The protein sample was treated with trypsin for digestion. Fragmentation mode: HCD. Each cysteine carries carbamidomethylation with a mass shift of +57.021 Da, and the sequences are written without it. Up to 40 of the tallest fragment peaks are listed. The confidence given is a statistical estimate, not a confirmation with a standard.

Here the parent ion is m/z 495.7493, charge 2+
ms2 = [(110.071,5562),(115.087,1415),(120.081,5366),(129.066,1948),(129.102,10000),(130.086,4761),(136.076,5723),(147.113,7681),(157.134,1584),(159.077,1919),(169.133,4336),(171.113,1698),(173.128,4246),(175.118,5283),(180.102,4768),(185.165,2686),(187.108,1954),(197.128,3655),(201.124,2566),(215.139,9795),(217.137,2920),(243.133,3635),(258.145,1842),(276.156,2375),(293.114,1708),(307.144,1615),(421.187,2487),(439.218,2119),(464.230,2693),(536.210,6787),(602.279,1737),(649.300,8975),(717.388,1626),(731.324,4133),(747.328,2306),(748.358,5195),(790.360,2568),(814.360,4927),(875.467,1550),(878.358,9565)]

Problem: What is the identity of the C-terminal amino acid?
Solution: K, that is, lysine.

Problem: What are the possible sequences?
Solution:
1. ELVLDNCK (prob. 99%)

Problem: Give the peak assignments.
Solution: y1-H2O (129.102) | y1-NH3 (130.086) | y1 (147.113) | a2 (215.139) | b2 (243.133) | y2 (307.144) | y3 (421.187) | y4 (536.210) | y5 (649.300) | y6 (748.358)

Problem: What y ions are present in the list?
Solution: y1, y2, y3, y4, y5 and y6.

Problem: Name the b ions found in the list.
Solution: b2.

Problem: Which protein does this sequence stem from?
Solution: Acidic leucine-rich nuclear phosphoprotein 32 family member B (ANP32B, Q92688, Homo sapiens), residues 21 to 28; the same sequence is also encoded elsewhere (other genes: 2).

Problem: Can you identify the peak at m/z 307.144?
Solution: m/z 307.144 is labelled y2, which refers to the last 2 residues (CK), charge 1+.